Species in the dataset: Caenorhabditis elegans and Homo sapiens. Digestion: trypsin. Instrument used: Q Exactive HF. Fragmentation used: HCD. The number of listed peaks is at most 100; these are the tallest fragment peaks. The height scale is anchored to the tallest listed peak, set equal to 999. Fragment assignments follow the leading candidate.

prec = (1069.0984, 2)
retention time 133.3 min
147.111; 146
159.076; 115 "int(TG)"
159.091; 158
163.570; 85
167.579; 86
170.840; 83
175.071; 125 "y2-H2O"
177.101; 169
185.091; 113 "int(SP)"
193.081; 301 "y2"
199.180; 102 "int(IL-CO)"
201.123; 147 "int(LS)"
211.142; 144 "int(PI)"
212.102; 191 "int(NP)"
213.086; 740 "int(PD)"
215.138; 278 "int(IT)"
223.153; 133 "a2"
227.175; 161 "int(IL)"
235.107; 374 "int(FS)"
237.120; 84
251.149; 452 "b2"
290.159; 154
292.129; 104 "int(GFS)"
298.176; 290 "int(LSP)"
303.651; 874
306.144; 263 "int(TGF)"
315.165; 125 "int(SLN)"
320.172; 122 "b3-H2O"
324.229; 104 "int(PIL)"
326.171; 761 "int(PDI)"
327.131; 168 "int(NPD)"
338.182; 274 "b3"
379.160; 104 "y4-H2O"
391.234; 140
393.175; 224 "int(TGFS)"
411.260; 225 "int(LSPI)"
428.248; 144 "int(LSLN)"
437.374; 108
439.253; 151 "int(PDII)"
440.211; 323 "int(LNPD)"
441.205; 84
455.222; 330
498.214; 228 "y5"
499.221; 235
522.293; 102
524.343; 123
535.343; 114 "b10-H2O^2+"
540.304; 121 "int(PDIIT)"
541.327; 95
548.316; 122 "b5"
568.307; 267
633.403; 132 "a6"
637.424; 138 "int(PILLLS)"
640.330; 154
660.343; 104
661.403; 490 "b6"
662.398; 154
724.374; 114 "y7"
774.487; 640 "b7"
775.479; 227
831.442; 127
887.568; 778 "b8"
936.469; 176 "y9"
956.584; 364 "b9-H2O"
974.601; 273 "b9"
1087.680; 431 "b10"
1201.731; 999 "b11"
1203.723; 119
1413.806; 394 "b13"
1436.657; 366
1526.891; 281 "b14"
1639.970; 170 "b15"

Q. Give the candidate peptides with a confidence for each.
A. HLSPILLLSLNPDIITGFSS (prob. 0.99)